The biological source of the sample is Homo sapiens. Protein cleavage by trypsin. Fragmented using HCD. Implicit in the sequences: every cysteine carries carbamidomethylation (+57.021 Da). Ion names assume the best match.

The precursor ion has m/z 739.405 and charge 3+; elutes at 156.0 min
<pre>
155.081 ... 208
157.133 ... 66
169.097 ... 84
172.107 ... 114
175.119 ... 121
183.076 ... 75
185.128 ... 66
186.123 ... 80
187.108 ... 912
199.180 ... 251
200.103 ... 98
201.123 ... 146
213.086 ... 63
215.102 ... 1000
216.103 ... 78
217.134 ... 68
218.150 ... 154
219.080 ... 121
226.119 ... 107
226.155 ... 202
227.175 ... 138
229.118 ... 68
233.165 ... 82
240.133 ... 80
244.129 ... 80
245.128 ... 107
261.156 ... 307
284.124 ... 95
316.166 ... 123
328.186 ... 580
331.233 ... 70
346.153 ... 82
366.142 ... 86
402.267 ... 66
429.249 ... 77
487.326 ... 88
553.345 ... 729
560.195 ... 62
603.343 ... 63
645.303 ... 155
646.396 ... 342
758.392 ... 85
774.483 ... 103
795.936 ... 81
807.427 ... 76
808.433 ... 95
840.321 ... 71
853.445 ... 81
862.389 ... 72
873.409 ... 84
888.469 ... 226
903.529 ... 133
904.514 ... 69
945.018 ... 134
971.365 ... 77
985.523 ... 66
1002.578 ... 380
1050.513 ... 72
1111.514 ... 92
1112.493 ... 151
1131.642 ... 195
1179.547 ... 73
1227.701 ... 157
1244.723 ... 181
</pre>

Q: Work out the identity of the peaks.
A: 218.150 [y_2 +AK]; 331.233 [y_3 +I]; 402.267 [y_4 +A]; 646.396 [y_6 +PF]; 774.483 [y_7 +K]; 903.529 [y_8 +E]; 1131.642 [y_10 +EV]; 1244.723 [y_11 +I]; 888.469 [y_16^2]; 945.018 [y_17^2 +I]; 215.102 [b_2 +DV]; 328.186 [b_3 +I]; 201.123 [y_2-NH3]; 1227.701 [y_11-NH3]; 187.108 [a_2]; 157.133 [int(IA-CO)]; 185.128 [int(IA)]; 186.123 [int(GK)]; 199.180 [int(II-CO)]; 217.134 [int(PF-CO)]; 226.155 [int(KP)]; 227.175 [int(II)]; 229.118 [int(EV)]; 245.128 [int(PF)]; 316.166 [int(PFA)]; 346.153 [int(CGK)]; 429.249 [int(PFAI)]; 216.103 [b_2 iso1]

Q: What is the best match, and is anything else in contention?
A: DVIIADCGKIEVEKPFAIAK
P(correct): 99%

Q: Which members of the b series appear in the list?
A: b2 and b3.

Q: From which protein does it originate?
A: Peptidyl-prolyl cis-trans isomerase B (PPIB, P23284), residues 196 to 215.

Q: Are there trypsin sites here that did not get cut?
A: Missed after K9; count 1.

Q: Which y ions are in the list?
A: y2, y3, y4, y6, y7, y8, y10, y11, y16 and y17.